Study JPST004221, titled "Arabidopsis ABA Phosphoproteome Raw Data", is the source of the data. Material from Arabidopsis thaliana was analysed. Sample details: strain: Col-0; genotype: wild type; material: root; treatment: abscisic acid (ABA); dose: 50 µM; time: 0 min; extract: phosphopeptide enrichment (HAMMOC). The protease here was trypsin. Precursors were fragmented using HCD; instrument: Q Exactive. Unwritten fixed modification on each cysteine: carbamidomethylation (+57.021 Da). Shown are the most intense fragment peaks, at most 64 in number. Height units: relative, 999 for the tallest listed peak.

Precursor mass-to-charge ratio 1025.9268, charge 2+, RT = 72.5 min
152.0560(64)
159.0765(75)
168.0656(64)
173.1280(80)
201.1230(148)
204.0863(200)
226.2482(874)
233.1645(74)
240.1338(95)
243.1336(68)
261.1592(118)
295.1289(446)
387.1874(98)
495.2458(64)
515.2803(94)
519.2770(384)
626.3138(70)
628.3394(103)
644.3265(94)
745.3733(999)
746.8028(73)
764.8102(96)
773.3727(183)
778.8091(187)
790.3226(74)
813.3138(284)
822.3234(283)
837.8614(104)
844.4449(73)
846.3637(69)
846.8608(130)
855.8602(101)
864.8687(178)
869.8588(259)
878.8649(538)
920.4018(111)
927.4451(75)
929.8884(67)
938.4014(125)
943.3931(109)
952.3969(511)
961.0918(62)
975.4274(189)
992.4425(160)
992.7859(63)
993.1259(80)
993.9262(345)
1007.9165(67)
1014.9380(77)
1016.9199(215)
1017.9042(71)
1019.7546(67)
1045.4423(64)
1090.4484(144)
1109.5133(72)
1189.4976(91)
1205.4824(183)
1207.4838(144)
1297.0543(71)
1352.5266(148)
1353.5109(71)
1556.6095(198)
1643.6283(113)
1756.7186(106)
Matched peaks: 295.13 y(2) +FE; 495.25 y(4) +SL; 846.36 y(7) +M(ox)GF; 387.19 b(3) +KEE; 515.28 b(4) +K; 644.33 b(5) +E; 773.37 b(6) +E; 975.43 b(8) +SD; 1090.45 b(9) +D; 1205.48 b(10) +D; 1352.53 b(11) +M(ox); 1556.61 b(13) +GF; 778.81 b(13)(2+); 1643.63 b(14) +S; 822.32 b(14)(2+); 1756.72 b(15) +L; 878.86 b(15)(2+); 952.40 b(16)(2+) +F; 943.39 y(8)-H2O; 240.13 b(2)-H2O; 626.31 b(5)-H2O; 813.31 b(14)-H2O(2+); 869.86 b(15)-H2O(2+); 745.37 a(6); 993.93 prec-CH4SO(2+); 1016.92 prec-H2O(2+); 173.13 int SL-CO; 201.12 int SL; 233.16 int LF-CO; 261.16 int LF
Interpretation: KEEKEESDDDM(ox)GFSLFE
Chance of being right: 99%
Mods: oxidation on M11 | Chemical formula: C86H127N19O37S | Calculated mass: 2049.8361 Da | Error: +1.4 ppm | Intensity explained: 61% | Cleavages seen: 12 of 16 | Neutral mass: 2049.839 Da | Residues whose order the peaks leave open: K1-E3, S7-D8, G12-F13